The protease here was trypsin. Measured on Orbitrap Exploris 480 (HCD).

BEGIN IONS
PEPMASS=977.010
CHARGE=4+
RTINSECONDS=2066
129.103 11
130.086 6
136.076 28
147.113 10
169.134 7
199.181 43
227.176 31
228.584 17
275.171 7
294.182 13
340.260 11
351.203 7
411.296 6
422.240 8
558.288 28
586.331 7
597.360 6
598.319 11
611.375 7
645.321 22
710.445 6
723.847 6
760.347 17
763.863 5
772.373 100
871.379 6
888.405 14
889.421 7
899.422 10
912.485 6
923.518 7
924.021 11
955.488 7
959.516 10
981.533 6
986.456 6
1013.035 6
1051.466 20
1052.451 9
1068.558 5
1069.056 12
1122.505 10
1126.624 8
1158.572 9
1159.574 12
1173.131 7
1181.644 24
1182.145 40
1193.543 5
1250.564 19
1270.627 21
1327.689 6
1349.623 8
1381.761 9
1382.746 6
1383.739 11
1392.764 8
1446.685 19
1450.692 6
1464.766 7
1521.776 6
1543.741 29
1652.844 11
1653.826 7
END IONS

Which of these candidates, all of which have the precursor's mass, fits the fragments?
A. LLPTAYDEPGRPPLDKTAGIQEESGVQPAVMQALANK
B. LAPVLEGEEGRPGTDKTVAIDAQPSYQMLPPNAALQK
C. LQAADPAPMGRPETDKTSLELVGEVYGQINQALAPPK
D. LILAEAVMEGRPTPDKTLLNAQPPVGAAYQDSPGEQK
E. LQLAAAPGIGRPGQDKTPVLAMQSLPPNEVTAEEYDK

D, LILAEAVMEGRPTPDKTLLNAQPPVGAAYQDSPGEQK. Matched fragment ions of the b and y series: 3 for A, 3 for B, 1 for C, 22 for D and 1 for E.

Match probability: 99%
Fragment ions: y1-H2O+ 129.103, y1-NH3+ 130.086, Y immonium 136.076, y1+ 147.113, a2+ 199.181, b2+ 227.176, y2+ 275.171, int(PPV) 294.182, b3+ 340.260, int(PPVG) 351.203, b4+ 411.296, int(QPPV) 422.240, y5+ 558.288, b6+ 611.375, y6+ 645.321, b7+ 710.445, y14++ 723.847, y7+ 760.347, y15-NH3++ 763.863, y15++ 772.373, y8-NH3+ 871.379, y8+ 888.405, y9+ 1051.466, y10+ 1122.505, b22-NH3++ 1173.131, b22++ 1181.644, b22++ iso1 1182.145, y11+ 1193.543, y12+ 1250.564, y13+ 1349.623, b13+ 1381.761, b27-NH3++ 1383.739, y14+ 1446.685, y15+ 1543.741